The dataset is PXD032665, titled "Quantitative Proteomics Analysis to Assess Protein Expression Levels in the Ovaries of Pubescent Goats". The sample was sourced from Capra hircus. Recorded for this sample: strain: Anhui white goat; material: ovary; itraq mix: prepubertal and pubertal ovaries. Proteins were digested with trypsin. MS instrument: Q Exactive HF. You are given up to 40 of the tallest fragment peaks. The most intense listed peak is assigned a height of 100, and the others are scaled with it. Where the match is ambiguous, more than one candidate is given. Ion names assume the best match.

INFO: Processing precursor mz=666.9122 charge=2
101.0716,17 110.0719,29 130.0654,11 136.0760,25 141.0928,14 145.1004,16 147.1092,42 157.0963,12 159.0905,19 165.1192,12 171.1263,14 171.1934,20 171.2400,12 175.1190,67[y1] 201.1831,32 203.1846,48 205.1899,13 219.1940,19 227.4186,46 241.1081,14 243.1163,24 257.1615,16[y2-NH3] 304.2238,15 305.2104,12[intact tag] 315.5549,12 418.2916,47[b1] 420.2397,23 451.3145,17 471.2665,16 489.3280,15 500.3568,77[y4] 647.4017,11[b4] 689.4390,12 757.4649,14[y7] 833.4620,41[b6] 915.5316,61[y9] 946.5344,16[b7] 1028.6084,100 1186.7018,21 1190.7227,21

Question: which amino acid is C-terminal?
R (arginine).

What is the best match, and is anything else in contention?
[+304.2054]-LSAAADLIVR, probability 0.98

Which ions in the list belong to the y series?
y1, y4, y7 and y9.

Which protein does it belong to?
Contactin 4 (CNTN4, A0A452F337), residues 611 to 620 (other genes whose proteins hold it: 10).

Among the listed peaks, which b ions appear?
b1, b4, b6 and b7.